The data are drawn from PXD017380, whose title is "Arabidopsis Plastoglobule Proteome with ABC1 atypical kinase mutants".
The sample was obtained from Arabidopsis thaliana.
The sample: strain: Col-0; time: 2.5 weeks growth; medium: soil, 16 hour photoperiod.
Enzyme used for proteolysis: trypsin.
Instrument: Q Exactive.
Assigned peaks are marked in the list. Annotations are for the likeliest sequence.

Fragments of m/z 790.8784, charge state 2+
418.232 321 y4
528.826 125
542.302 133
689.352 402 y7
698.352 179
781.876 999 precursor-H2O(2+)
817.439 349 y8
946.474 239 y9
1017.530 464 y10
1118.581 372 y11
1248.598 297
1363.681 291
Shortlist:
1. EGFETAEKGVDAAEK [0.90]
PTMs: none; Calculated monoisotopic mass: 1579.7366 Da; Error: +3.6 ppm; Matched intensity: 75%; Bonds covered: 6 of 14; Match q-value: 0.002; Measured neutral mass: 1579.742 Da; Residues the ladder does not order: E1-E4, G9-D11, A12-K15